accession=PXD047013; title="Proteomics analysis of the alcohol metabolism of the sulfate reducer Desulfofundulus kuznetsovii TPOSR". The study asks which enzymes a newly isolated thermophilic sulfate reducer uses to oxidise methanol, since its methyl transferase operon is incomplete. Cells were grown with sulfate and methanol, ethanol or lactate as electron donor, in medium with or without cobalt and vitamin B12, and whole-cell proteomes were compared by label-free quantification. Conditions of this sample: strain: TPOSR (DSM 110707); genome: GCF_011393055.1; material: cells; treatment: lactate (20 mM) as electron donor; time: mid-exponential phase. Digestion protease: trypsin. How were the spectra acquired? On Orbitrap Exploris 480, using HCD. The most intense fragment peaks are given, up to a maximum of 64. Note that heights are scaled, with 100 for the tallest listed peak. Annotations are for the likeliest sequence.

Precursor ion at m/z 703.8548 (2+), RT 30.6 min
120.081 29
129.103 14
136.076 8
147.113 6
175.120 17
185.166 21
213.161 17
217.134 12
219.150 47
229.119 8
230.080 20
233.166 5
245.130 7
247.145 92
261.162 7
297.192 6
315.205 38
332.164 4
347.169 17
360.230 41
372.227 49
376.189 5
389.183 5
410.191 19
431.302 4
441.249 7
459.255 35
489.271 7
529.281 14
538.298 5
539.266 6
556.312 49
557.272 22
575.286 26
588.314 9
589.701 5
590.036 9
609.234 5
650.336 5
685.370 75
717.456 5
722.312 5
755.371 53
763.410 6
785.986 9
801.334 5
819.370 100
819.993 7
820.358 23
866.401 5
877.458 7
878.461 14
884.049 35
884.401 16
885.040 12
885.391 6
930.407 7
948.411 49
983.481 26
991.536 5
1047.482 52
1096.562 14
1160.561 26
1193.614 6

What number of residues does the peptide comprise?
Peptide length = 12 residues.

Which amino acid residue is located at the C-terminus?
Arginine, i.e. R.

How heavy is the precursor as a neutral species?
Taking the proton mass 1.00728 off the m/z and then multiplying by 2 gives 1405.695 Da.

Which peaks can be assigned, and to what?
175.120 -> y1+; 347.169 -> y3+; 609.234 -> y5+; 722.312 -> y6+; 819.370 -> y7+; 410.191 -> y7++; 948.411 -> y8+; 1047.482 -> y9+; 1160.561 -> y10+; 247.145 -> b2+; 360.230 -> b3+; 755.371 -> y7-CH4SO+; 930.407 -> y8-H2O+; 983.481 -> y9-CH4SO+; 1096.562 -> y10-CH4SO+; 219.150 -> a2+; 489.271 -> int. FIVE; 120.081 -> F immonium

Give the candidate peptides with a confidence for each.
* VFIVEPLM(ox)DGDR, 99%

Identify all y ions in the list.
y1, y3, y5, y6, y7, y8, y9 and y10.

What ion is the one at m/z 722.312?
Peak m/z 722.312 -> y6+: the last 6 residues (LMDGDR), charge 1+.

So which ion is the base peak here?
What appears at m/z 819.370 is y7+, namely the last 7 residues (PLMDGDR), charge 1+.